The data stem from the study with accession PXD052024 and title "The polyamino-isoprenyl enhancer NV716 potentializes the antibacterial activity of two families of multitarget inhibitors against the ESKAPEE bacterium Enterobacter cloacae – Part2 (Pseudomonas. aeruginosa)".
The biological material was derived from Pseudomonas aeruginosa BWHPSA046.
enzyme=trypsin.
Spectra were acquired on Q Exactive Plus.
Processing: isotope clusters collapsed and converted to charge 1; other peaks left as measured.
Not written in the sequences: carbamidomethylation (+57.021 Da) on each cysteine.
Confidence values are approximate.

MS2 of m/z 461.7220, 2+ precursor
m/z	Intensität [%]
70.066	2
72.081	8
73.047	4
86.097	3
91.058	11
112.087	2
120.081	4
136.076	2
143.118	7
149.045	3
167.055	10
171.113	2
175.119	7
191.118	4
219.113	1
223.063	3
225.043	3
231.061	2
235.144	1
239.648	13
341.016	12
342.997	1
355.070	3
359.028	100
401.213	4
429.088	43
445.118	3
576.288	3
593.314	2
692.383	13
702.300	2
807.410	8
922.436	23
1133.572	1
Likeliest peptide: DDVDFRR (0.90)
Modifications: none; Chemical formula: C38H59N13O14; Error: -1.1 ppm; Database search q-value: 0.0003; Residues the ladder does not order: D4-R6
Explained peaks: immonium V = 72.08, immonium R-NH3 = 112.09, immonium F = 120.08, y1 = 175.12, b2 = 231.06, y4-NH3 = 576.29, y4 = 593.31, y5 = 692.38, y6 = 807.41, precursor = 922.44